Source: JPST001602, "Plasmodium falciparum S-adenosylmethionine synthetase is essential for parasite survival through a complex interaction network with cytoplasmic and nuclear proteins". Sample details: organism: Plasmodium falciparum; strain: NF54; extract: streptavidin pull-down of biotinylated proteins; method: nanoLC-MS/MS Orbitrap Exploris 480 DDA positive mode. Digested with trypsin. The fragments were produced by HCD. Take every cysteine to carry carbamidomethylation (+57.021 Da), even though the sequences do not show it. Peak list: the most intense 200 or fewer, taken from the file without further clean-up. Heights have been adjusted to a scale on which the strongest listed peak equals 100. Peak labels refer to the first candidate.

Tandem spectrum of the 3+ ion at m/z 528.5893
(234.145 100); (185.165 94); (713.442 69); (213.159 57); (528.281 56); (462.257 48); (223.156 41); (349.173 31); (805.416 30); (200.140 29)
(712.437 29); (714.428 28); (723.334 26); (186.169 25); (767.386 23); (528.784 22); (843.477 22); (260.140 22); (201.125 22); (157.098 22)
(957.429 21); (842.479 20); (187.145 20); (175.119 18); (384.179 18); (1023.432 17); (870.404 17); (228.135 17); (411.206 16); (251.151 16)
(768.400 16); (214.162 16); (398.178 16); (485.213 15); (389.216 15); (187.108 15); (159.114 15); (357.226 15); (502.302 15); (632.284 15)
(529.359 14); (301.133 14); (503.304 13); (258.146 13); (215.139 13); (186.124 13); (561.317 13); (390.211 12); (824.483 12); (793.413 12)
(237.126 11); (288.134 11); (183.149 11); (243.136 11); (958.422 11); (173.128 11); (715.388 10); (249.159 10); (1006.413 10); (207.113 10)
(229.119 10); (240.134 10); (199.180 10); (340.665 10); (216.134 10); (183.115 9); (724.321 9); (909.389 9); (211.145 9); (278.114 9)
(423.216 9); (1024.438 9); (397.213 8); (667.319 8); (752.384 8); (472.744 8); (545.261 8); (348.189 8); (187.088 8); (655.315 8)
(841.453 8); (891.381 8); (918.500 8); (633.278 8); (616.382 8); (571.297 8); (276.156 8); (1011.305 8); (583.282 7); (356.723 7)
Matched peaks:
234.15  y(2)
349.17  y(3)
462.26  y(4)
485.21  b(4)
632.28  b(5)
398.18  b(6)(2+)
909.39  b(7)
1023.43  b(8)
216.13  y(2)-H2O
891.38  b(7)-H2O
1006.41  b(8)-NH3
157.10  a(2)
1024.44  b(8) iso1
Possible identities:
1. SPYHFYNNVIDSK 99%
PTMs: none | Formula: C73H102N18O22 | Precursor error: +2.8 ppm | Share of listed intensity explained: 19% | Backbone bonds with an ion: 8 of 12 | Observed mass: 1582.746 Da | Order not fixed by the main ion series: S1-H4, S12-K13